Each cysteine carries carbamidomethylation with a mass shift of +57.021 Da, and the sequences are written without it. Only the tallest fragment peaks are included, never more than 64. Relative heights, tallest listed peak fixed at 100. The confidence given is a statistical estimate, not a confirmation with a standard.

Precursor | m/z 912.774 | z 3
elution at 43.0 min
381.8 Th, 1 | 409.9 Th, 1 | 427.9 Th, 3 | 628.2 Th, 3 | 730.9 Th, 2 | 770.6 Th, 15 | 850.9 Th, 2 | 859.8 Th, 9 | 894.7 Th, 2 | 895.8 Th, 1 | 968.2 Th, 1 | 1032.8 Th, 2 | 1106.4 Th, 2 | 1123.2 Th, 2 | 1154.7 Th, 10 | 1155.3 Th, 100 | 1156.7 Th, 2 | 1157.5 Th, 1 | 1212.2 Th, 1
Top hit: EAGGIPFEFNTIGVDDGIAM[Oxidation]GHIGM[Oxidation]R (fairly high)
Explained intensity: 74%; Backbone bonds with an ion: 3 of 25; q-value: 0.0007; Organism: Trichococcus patagoniensis; Measured neutral mass: 2735.300 Da; Residues whose order the peaks leave open: E1-I5, P6-F7, E8-I12, G13-R26
Explained peaks:
381.8 Th, 1 <n/a> | 409.9 Th, 1 <n/a> | 427.9 Th, 3 <n/a> | 628.2 Th, 3 <n/a> | 730.9 Th, 2 <y14++> | 770.6 Th, 15 <y21+++> | 850.9 Th, 2 <n/a> | 859.8 Th, 9 <n/a> | 894.7 Th, 2 <n/a> | 895.8 Th, 1 <n/a> | 968.2 Th, 1 <n/a> | 1032.8 Th, 2 <y19++> | 1106.4 Th, 2 <n/a> | 1123.2 Th, 2 <n/a> | 1154.7 Th, 10 <n/a> | 1155.3 Th, 100 <y21++> | 1156.7 Th, 2 <n/a> | 1157.5 Th, 1 <n/a> | 1212.2 Th, 1 <n/a>

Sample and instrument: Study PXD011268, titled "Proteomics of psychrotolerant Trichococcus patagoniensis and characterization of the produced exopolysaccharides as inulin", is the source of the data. This one is from Trichococcus patagoniensis. Experimental condition: strain: DSM 18806T; material: cells; treatment: growth at 0 °C; extract: French press lysate, in-gel tryptic digest; fraction: gel slice b. The protein sample was treated with trypsin for digestion. Acquisition: CID on LTQ Orbitrap. Fragments were measured at unit resolution, so match them within 0.5 m/z.